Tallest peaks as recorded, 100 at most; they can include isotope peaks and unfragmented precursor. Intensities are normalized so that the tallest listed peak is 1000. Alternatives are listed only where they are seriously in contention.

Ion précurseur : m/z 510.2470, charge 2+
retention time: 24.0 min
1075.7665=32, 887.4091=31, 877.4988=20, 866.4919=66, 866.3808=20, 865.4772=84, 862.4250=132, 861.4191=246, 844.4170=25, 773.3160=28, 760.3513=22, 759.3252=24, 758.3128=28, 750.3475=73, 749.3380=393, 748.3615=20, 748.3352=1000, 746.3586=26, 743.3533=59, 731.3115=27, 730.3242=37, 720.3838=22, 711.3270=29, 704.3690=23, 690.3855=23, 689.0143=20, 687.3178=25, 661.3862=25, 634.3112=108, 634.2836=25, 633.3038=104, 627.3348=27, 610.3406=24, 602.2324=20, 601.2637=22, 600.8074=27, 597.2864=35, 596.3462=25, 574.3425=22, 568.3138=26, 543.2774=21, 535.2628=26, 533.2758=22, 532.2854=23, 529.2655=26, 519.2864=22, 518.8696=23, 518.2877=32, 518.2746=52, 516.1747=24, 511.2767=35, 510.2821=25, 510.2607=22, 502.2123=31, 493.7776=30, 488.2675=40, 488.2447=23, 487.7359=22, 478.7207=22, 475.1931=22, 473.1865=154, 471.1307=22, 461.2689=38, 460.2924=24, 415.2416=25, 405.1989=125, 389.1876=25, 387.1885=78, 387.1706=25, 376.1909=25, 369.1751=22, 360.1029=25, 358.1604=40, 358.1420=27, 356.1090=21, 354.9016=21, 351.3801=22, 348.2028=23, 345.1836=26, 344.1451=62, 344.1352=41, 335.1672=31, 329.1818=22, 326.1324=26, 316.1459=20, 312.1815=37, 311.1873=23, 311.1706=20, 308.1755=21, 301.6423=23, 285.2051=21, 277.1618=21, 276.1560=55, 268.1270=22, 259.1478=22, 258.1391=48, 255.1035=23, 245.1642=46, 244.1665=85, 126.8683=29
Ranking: {"(cam)-TIDDLEEK": "40%"}
Neutral mass: 1018.479 Da
Annotated peaks:
748.3352 y6
749.3380 y6 M+1
861.4191 y7
473.1865 internal-DDLE
862.4250 y7 M+1
405.1989 y3
633.3038 y5
244.1665 a2
387.1885 b3
750.3475 y6 M+2
344.1451 internal-IDD
276.1560 y2
358.1604 internal-DLE
730.3242 y6-18
597.2864 b5-18
518.2877 y4
502.2123 b4
731.3115 y6-17
369.1751 b3-18
519.2864 y4 M+1
277.1618 y2 M+1

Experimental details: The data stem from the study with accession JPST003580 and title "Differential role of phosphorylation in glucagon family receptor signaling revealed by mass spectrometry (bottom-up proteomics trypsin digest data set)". The sample analysed here came from Homo sapiens. Conditions of this sample: strain: FreeStyle 293-F; material: cells; treatment: glucagon (1-29); dose: 1 µM; time: 10 min. Cleavage enzyme: trypsin.